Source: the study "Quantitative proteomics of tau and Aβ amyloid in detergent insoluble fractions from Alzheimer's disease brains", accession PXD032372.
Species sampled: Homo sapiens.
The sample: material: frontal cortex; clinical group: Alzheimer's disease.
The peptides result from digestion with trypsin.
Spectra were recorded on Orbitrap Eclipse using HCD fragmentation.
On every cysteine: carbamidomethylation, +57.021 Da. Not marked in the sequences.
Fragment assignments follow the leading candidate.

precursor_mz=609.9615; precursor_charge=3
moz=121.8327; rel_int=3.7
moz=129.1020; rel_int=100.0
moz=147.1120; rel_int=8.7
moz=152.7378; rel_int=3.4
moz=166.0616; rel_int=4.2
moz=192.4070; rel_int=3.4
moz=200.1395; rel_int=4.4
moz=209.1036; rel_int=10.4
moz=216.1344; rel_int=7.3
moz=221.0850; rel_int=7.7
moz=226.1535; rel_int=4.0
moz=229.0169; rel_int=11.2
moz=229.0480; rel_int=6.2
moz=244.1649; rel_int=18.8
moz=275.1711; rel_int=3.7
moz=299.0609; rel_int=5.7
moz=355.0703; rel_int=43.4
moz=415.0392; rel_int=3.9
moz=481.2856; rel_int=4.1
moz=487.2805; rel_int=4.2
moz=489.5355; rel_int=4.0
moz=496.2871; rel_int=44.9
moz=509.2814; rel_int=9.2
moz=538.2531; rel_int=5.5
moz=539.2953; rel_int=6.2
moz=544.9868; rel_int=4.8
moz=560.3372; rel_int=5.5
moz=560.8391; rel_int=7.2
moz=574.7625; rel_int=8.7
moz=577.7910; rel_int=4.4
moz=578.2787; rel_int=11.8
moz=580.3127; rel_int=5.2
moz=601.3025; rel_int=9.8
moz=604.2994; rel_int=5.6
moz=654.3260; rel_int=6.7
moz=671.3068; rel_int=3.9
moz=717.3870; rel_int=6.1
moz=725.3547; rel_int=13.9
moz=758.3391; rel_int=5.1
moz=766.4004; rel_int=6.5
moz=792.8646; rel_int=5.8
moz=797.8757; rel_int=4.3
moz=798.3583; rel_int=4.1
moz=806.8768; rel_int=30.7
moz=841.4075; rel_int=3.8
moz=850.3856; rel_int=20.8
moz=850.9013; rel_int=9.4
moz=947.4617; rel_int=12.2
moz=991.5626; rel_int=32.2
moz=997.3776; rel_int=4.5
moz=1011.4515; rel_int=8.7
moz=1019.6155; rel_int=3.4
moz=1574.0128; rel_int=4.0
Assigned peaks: 147.11 is y1; 244.16 is y2; 539.30 is y5; 654.33 is y6; 725.35 is y7; 758.34 is y14++; 806.88 is y15++; 538.25 is y15+++; 850.39 is y16++; 216.13 is b2; 792.86 is b15++; 129.10 is y1-H2O; 226.15 is y2-H2O; 797.88 is y15-H2O++; 798.36 is y15-NH3++
Likeliest peptide: KSPSESTEEKAN(deam)GTHPK
How sure: 98%
Alternative assignments: n/a
PTMs: deamidation on N12 | Precursor mass error: -1.1 ppm | Explained intensity: 42% | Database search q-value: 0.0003 | Protein's organism: Homo sapiens | Precursor neutral mass: 1826.863 Da | Order taken from the database: S4-K10, G13-H15